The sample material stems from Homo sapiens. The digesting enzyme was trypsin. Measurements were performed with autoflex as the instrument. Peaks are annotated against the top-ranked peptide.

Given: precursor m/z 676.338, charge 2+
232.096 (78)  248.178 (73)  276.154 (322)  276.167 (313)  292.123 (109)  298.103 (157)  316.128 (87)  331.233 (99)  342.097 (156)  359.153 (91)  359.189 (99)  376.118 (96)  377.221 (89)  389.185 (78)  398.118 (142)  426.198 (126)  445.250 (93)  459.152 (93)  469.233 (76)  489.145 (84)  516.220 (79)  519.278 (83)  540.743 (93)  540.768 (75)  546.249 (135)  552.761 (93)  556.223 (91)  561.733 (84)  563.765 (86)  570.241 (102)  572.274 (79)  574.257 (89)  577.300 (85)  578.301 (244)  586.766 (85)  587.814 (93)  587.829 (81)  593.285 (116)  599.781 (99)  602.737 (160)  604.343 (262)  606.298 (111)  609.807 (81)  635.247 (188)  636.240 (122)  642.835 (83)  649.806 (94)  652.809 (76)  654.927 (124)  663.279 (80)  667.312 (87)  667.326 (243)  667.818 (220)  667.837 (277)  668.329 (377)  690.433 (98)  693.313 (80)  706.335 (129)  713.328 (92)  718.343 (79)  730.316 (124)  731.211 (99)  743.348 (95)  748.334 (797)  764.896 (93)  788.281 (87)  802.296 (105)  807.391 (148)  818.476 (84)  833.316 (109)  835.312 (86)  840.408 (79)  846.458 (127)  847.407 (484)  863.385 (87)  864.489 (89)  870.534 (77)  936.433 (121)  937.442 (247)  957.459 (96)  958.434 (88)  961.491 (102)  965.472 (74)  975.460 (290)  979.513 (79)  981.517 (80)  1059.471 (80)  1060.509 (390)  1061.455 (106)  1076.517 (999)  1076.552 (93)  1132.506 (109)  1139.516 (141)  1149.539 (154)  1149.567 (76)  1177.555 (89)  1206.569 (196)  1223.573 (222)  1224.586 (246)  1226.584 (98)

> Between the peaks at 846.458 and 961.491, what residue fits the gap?
The gap is 115.033, which matches aspartate (D), residue mass 115.027.

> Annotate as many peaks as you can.
248.178 (a2) | 276.154 (y2) | 276.167 (b2) | 377.221 (b3) | 489.145 (int(EDDE)) | 604.343 (b5) | 635.247 (y5) | 667.326 (precursor-H2O++) | 667.818 (precursor-NH3++) | 730.316 (y6-H2O) | 748.334 (y6) | 818.476 (a7) | 846.458 (b7) | 847.407 (y7) | 957.459 (y8-H2O) | 958.434 (y8-NH3) | 961.491 (b8) | 975.460 (y8) | 1059.471 (y9-NH3) | 1076.517 (b9) | 1223.573 (y10) | 1224.586 (y10 isotope)

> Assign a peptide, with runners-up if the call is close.
KFTQVLEDDEK
Confidence: 99%
Alternative assignments: none in contention

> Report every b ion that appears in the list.
b2, b3, b5, b7, b8 and b9.

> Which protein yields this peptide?
Sister chromatid cohesion protein PDS5 homolog B (PDS5B, Q9NTI5), residues 548 to 558.